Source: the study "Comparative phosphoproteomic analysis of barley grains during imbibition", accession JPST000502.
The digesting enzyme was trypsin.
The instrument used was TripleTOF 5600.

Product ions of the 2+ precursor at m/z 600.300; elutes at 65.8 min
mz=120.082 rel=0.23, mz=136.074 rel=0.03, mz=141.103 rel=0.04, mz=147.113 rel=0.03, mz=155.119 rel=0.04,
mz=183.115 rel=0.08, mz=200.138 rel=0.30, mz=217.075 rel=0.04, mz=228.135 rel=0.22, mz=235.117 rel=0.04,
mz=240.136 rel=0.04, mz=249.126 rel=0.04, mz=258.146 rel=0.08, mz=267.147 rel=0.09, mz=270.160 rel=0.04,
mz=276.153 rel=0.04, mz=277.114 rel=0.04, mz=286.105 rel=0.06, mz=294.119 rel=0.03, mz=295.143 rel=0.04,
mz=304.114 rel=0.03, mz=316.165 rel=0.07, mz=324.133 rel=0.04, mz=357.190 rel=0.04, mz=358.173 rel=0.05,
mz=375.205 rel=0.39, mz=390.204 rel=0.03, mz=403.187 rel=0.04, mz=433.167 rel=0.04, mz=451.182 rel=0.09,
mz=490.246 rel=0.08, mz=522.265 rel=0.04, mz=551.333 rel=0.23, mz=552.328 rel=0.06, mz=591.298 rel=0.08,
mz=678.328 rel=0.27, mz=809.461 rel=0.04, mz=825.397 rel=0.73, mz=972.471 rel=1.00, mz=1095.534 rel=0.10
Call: NLFFSTDVEK
Certainty: very high
Formula: C55H82N12O18
Theoretical neutral mass: 1198.5870 Da
Bonds covered: 7 of 9
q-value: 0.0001
What each peak is: y(8) = 972.471 | y(7) = 825.397 | b(3) = 375.205 | a(2) = 200.138 | y(6) = 678.328 | imm(F) = 120.082 | b(2) = 228.135 | FF-CO internal = 267.147 | FSTD internal = 451.182 | y(4) = 490.246 | y(2)-H2O = 258.146 | y(5) = 591.298 | STD-H2O internal = 286.105 | b(3)-NH3 = 358.173 | y(2) = 276.153 | FF internal = 295.143 | b(3)-H2O = 357.190 | b(4) = 522.265 | STD internal = 304.114 | y(1) = 147.113